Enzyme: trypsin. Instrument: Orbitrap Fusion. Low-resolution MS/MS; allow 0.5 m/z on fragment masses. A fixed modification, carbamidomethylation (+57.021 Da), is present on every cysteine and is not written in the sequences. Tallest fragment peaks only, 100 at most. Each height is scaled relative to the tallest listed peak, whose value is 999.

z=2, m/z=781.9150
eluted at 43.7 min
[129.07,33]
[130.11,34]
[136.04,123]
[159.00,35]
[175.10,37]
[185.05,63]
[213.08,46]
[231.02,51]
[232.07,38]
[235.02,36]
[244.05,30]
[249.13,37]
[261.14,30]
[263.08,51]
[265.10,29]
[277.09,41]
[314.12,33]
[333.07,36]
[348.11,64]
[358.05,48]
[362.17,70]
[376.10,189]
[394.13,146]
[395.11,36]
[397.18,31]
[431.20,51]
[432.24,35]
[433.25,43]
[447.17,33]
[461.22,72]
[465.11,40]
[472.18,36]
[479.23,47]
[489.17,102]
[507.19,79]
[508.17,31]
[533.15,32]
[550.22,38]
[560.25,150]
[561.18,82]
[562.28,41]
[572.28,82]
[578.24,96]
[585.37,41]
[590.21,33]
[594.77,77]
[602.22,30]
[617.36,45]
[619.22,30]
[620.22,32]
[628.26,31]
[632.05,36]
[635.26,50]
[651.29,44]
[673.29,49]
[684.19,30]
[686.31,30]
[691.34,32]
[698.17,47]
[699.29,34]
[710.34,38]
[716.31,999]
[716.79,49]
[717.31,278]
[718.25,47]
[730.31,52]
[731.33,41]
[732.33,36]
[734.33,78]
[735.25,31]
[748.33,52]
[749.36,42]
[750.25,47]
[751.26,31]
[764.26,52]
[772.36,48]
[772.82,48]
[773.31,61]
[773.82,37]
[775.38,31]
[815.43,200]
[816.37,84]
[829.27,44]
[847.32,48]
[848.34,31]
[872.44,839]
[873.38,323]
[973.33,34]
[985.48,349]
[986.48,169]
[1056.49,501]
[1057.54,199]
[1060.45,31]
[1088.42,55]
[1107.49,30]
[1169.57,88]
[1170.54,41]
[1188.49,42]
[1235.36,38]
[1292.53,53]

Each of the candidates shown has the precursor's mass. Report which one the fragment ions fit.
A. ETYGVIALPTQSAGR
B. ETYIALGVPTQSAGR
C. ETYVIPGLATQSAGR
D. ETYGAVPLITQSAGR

Answer: B
How many b and y ions does each candidate match? 14 for A, 18 for B, 11 for C and 11 for D.

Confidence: 0.99
What each peak is:
  136.04 immonium Y
  175.10 y1
  213.08 b2-H2O
  231.02 b2
  232.07 y2
  376.10 b3-H2O
  394.13 b3
  395.11 b3 iso1
  479.23 a4
  489.17 b4-H2O
  507.19 b4
  508.17 b4 iso1
  550.22 a5
  560.25 b5-H2O
  578.24 b5
  602.22 y6-NH3
  619.22 y6
  673.29 b6-H2O
  691.34 b6
  716.31 y7
  730.31 b7-H2O
  748.33 b7
  815.43 y8
  816.37 y8 iso1
  847.32 b8
  848.34 b8 iso1
  872.44 y9
  873.38 y9 iso1
  985.48 y10
  986.48 y10 iso1
  1056.49 y11
  1057.54 y11 iso1
  1169.57 y12
  1170.54 y12 iso1